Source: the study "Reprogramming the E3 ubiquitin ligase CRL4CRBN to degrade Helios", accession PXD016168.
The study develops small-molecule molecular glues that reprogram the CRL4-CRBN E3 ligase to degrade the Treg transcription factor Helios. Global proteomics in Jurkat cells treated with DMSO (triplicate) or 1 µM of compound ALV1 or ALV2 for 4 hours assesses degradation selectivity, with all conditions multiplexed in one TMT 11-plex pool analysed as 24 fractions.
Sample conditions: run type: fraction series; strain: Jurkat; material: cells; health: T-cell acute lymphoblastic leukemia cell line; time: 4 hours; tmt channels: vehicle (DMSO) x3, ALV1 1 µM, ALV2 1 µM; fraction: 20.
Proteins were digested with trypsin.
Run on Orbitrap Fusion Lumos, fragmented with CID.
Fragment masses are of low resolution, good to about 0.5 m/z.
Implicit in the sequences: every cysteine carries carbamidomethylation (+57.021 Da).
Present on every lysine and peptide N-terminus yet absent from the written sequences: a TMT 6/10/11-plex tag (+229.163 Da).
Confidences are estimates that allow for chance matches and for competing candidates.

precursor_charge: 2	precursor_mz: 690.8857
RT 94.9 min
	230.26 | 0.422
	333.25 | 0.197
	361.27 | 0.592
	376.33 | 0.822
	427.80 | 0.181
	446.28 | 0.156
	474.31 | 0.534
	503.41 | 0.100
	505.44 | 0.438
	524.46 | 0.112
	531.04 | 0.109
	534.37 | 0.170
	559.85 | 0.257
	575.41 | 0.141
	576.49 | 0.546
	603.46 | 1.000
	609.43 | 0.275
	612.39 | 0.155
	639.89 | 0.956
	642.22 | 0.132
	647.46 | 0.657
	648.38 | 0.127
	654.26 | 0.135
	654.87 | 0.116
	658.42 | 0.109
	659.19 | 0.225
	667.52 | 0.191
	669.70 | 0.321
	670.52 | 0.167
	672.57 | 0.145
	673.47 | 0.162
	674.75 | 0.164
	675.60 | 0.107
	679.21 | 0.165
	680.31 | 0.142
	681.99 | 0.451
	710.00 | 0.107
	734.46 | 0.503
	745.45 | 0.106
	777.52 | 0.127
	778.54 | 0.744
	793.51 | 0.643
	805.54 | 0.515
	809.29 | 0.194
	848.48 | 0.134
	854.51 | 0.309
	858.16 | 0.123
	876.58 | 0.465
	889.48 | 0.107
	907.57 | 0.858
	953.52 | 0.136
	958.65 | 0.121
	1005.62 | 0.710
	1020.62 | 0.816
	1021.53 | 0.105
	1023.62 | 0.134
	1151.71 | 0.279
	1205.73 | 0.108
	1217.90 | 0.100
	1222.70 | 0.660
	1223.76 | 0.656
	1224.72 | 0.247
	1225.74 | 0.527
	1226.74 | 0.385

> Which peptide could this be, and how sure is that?
MIEMAAEK
Confidence: 99%
Alternatives: none

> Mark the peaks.
y1 376.33 | y2 505.44 | y3 576.49 | y4 647.46 | y5 778.54 | y6 907.57 | y7 1020.62 | b1 361.27 | b2 474.31 | b3 603.46 | b4 734.46 | b5 805.54 | b6 876.58 | b7 1005.62 | a1 333.25 | a3 575.41 | a5 777.52 | precursor-H2O 2+ 681.99 | y4 iso1 648.38 | y7 iso1 1021.53

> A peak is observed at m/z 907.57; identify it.
m/z 907.57 is assigned as y6, that is, the last 6 residues (EMAAEK), charge 1+.

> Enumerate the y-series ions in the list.
y1, y2, y3, y4, y5, y6 and y7.